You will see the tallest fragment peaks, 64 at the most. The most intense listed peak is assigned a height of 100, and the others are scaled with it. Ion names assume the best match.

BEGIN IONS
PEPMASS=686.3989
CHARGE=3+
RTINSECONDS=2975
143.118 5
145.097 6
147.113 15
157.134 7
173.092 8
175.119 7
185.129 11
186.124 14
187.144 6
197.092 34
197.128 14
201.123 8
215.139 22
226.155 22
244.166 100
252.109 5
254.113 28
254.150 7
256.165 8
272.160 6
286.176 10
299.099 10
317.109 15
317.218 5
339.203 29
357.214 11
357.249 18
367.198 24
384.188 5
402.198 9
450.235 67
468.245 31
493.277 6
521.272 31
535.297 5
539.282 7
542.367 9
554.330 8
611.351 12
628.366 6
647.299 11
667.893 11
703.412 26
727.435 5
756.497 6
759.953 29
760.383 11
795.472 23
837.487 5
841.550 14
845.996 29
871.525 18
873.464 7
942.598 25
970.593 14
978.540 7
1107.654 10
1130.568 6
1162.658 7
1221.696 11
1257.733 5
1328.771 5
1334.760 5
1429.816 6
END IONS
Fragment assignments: y1 +K at 147.113 | y2 +P at 244.166 | y3 +L at 357.249 | y5 +GK at 542.367 | y7 +TI at 756.497 | y8 +D at 871.525 | y9 +V at 970.593 | y10 +H at 1107.654 | y10(2+) at 554.330 | y11 +N at 1221.696 | y11(2+) at 611.351 | y12(2+) +I at 667.893 | y13(2+) +A at 703.412 | y14(2+) +L at 759.953 | y15(2+) +A at 795.472 | y16(2+) +T at 845.996 | b2 +VN[-17.0265] at 197.092 | b3 +G at 254.113 | b4 +L at 367.198 | b5 +T at 468.245 | b6 +A at 539.282 | y2-18 at 226.155 | y16-17(2+) at 837.487 | b5-18 at 450.235 | b6-18 at 521.272 | b11-18(2+) at 535.297 | a4 at 339.203 | int TA-28 at 145.097 | int AL-28 at 157.134 | int TA at 173.092 | int AL at 185.129 | int GK at 186.124 | int LT-28 at 187.144 | int LT-18 at 197.128 | int LT at 215.139 | int NH at 252.109 | int GLT-18 at 254.150 | int ALA at 256.165 | int GLT at 272.160 | int LTA at 286.176 | int TALA at 357.214
Leading candidate: VN[-17.0265]GLTALAINHVDTIGKLPK (0.75) / another sequence or form (0.25)
Neutral mass: 2056.175 Da

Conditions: The sample: organism: SEM1b microbial consortium (Ruminiclostridium thermocellum, Coprothermobacter proteolyticus, Methanothermobacter thermautotrophicus and others); material: cells from culture; medium: spruce cellulose medium; time: 23 h. Protease used: trypsin. Precursors were fragmented using HCD; instrument: Q Exactive.